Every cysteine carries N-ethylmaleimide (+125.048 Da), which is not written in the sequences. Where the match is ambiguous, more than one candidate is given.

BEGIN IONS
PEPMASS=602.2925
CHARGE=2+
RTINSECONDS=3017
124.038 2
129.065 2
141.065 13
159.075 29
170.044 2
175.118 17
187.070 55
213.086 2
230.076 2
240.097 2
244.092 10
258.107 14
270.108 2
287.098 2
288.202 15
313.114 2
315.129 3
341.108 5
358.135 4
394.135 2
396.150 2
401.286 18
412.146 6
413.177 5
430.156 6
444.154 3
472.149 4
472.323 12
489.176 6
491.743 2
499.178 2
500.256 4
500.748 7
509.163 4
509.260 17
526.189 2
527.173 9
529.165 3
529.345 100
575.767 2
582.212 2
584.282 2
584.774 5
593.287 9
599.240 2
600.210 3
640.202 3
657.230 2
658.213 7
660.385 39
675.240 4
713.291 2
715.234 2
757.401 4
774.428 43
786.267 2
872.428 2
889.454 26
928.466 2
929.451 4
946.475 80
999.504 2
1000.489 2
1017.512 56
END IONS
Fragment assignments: 129.065 AG internal | 159.075 a2 | 175.118 y1 | 187.070 b2 | 230.076 DN internal | 240.097 b3-H2O | 244.092 AGD internal | 258.107 b3 | 287.098 GDN internal | 288.202 y2 | 315.129 b4 | 358.135 AGDN internal | 401.286 y3 | 412.146 b5-H2O | 430.156 b5 | 472.323 y4 | 500.256 y10-H2O(2+) | 500.748 y10-NH3(2+) | 509.260 y10(2+) | 526.189 b6-H2O | 527.173 b6-NH3 | 529.345 y5 | 593.287 parent-H2O(2+) | 657.230 b7-H2O | 658.213 b7-NH3 | 660.385 y6 | 675.240 b7 | 715.234 b8-NH3 | 757.401 y7-NH3 | 774.428 y7 | 786.267 b9-NH3 | 872.428 y8-NH3 | 889.454 y8 | 928.466 y9-H2O | 929.451 y9-NH3 | 946.475 y9 | 999.504 y10-H2O | 1000.489 y10-NH3 | 1017.512 y10
Leading candidate: GEAGDNMGALLR (prob. 0.99)
Chemical formula: C48H82N16O18S
Theoretical neutral mass: 1202.5714 Da
Precursor error: -0.8 ppm
Observed mass: 1202.570 Da
Stretches of unproven order: G1-E2

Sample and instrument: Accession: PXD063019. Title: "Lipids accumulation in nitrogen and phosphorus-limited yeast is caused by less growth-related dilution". Organisms in this study: Yarrowia lipolytica and Rhodotorula toruloides. Sample conditions: strain: IFO0880; material: cells; method: label-free data-dependent acquisition, Orbitrap Fusion Lumos. The proteins underwent trypsin digestion. How were the ions fragmented? By HCD.